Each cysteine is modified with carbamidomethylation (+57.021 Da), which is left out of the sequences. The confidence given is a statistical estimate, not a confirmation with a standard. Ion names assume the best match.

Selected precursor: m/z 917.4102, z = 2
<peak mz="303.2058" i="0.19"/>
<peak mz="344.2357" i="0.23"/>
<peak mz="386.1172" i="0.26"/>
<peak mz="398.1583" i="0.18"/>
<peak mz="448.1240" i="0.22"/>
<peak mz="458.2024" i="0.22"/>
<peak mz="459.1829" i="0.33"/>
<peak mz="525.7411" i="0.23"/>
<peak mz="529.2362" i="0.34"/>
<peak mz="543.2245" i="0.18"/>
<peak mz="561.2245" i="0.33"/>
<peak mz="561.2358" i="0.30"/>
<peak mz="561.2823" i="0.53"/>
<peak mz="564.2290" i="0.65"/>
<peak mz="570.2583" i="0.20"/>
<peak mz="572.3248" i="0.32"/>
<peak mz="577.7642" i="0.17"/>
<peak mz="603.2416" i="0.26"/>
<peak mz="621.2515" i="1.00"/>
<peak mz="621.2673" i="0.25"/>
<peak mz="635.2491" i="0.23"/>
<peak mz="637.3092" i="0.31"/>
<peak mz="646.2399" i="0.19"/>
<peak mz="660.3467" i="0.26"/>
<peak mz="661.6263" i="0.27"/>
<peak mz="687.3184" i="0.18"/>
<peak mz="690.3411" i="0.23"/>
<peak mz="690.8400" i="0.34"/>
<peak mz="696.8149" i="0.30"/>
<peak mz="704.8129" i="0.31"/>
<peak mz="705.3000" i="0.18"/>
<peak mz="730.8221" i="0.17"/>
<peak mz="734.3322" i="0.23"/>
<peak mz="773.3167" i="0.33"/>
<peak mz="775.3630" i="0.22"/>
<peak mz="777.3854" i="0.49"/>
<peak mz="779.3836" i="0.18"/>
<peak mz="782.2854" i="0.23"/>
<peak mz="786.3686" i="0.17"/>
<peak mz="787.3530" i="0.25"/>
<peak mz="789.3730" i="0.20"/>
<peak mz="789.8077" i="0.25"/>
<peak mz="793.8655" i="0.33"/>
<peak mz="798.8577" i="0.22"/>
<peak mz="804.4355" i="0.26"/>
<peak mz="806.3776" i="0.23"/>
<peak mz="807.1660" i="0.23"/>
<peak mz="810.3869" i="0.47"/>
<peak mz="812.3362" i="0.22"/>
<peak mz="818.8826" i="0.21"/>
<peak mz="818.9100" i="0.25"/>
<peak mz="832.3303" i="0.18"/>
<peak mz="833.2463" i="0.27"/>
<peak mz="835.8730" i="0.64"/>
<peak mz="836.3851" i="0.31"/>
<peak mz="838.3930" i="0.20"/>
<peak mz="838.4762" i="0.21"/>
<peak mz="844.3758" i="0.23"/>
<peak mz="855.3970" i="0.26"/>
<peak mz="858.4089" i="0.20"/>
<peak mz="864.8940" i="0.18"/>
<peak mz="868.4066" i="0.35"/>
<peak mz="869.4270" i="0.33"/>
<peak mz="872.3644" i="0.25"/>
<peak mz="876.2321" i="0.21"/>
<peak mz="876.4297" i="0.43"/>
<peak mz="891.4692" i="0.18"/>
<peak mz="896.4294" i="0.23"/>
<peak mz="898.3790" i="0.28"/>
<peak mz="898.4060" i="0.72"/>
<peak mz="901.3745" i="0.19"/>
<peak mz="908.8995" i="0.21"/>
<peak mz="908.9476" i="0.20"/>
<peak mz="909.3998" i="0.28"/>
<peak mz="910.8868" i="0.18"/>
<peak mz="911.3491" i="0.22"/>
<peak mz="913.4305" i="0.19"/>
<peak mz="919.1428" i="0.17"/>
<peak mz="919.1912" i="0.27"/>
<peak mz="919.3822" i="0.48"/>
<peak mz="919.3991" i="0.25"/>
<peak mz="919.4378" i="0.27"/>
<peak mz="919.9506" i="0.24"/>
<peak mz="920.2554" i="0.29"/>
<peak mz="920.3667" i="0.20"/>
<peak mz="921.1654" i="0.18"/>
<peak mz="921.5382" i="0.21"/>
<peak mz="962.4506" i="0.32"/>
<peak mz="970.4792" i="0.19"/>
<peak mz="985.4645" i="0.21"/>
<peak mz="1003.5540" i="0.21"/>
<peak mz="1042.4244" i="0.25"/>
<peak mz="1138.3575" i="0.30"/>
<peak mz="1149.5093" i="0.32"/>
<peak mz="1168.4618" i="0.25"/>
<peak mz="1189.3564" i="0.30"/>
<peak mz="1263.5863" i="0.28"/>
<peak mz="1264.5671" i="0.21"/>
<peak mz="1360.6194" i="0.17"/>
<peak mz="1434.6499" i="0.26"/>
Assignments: 458.2024: y4; 543.2245: b5-H2O; 561.2358: b5; 603.2416: y5-H2O; 621.2673: y5; 637.3092: y11 2+; 734.3322: y6; 787.3530: y14 2+; 835.8730: y15 2+; 844.3758: a8; 872.3644: b8; 908.8995: parent-NH3 2+; 909.3998: parent-NH3 2+ iso1; 962.4506: y8; 985.4645: b9
Shortlist: {"YPGQDPVDLDIYQSSH": "likely"}

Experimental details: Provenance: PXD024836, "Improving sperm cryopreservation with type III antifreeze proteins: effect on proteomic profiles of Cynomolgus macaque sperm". Sample details: organism: Macaca fascicularis; material: sperm. Protease used: trypsin. Acquisition instrument: timsTOF Pro.